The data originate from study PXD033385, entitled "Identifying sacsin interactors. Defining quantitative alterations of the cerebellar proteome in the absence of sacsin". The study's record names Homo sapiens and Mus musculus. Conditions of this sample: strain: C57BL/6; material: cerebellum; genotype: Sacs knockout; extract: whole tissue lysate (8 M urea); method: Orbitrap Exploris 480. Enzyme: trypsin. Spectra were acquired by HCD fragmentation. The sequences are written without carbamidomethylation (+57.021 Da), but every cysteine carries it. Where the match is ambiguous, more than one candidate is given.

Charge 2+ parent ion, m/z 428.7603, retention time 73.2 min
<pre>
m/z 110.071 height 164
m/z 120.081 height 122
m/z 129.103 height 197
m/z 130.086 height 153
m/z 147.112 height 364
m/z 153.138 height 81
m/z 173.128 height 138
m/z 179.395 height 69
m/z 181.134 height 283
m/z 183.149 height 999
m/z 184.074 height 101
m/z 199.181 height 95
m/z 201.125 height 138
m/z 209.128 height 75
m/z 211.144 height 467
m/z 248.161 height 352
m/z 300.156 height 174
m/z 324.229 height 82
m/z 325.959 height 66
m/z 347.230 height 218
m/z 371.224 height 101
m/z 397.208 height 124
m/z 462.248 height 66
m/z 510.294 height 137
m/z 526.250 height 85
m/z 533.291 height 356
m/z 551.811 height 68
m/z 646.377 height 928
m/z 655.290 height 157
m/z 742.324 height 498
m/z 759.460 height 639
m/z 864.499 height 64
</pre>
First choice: PLLADVTK
P(correct): 99%
Calculated monoisotopic mass: 855.5066 Da | From protein: Peroxiredoxin-2 (Prdx2, Q61171) | Position in protein: 102-109 | Taxon: Mus musculus | Residues the ladder does not order: none
Annotation: 147.11 is y1 +K; 248.16 is y2 +T; 347.23 is y3 +V; 462.25 is y4 +D; 533.29 is y5 +A; 646.38 is y6 +L; 759.46 is y7 +L; 211.14 is b2 +PL; 324.23 is b3 +L; 510.29 is b5 +AD; 129.10 is y1-H2O; 130.09 is y1-NH3; 371.22 is y7-H2O++; 183.15 is a2; 173.13 is VT-CO internal; 201.13 is VT internal; 300.16 is LAD internal